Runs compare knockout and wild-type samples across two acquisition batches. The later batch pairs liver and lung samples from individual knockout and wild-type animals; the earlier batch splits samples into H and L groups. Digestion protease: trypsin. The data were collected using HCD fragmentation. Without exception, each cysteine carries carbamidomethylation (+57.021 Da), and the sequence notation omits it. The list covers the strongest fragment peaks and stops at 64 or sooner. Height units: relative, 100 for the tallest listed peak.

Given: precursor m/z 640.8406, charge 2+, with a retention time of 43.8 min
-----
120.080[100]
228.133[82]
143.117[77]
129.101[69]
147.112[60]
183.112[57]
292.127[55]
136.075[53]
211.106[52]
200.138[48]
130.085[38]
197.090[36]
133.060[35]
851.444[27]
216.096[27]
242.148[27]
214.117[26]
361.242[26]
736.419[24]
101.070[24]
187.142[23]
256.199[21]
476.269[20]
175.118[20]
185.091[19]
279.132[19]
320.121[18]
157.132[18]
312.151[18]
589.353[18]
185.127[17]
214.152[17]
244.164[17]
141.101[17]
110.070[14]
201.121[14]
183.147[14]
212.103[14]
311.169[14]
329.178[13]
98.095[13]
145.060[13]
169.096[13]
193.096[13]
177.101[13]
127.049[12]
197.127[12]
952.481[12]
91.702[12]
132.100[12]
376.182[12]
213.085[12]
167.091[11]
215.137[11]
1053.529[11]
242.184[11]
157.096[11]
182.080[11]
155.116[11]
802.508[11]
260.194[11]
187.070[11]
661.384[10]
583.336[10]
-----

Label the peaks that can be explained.
m/z 147.112: y(1)
m/z 260.194: y(2)
m/z 361.242: y(3)
m/z 476.269: y(4)
m/z 589.353: y(5)
m/z 736.419: y(6)
m/z 851.444: y(7)
m/z 952.481: y(8)
m/z 1053.529: y(9)
m/z 228.133: b(2)
m/z 329.178: b(3)
m/z 129.101: y(1)-H2O
m/z 130.085: y(1)-NH3
m/z 242.184: y(2)-H2O
m/z 211.106: b(2)-NH3
m/z 311.169: b(3)-H2O
m/z 312.151: b(3)-NH3
m/z 200.138: a(2)
m/z 376.182: DFL internal
m/z 120.080: Imm-F

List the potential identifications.
LNTTDFLDTIK
Confidence: secure

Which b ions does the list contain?
b2 and b3.